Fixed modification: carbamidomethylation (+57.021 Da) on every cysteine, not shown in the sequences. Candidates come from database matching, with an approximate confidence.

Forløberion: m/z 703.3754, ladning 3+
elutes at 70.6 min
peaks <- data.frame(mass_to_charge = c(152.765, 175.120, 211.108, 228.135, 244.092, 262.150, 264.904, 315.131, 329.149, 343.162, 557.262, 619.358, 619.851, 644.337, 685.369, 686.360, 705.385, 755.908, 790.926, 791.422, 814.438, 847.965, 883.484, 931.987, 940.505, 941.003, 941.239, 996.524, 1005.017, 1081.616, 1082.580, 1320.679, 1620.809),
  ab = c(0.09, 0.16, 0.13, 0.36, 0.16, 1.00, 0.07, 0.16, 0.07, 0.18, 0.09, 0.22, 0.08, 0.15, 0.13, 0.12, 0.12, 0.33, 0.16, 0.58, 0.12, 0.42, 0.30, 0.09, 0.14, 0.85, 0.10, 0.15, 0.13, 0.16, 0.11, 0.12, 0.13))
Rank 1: VQDALATGN(deam)RPAVGIVAPDSR
Match confidence: 95%
Monoisotopic mass: 2107.1022 Da; Precursor mass error: +1.0 ppm; Bonds covered: 13 of 20; Protein: Carbohydrate kinase, PfkB family (Rmet_3069, Q1LIT5); Protein positions: 129-149
Peaks accounted for: 175.120 (y1) | 262.150 (y2) | 644.337 (y6) | 814.438 (y8) | 1081.616 (y11) | 619.358 (y12(2+)) | 705.385 (y14(2+)) | 755.908 (y15(2+)) | 791.422 (y16(2+)) | 847.965 (y17(2+)) | 883.484 (y18(2+)) | 941.003 (y19(2+)) | 1005.017 (y20(2+)) | 228.135 (b2) | 343.162 (b3) | 931.987 (y19-H2O(2+)) | 996.524 (y20-NH3(2+)) | 211.108 (b2-NH3) | 244.092 (internal QD) | 315.131 (internal QDA)

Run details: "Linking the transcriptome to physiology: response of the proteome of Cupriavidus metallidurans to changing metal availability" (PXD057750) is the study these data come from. Species of origin: Cupriavidus metallidurans CH34. Ultrasonication, ultracentrifugation into soluble and membrane fractions, SP3 digestion with trypsin/Lys-C, C18 cleanup; 180 min nanoLC gradient, Orbitrap Exploris 480 with FAIMS, label-free. Recorded for this sample: medium: Tris-buffered mineral salt medium with sodium gluconate. Proteolysis: trypsin. Spectra were acquired by HCD fragmentation; the instrument was Orbitrap Exploris 480.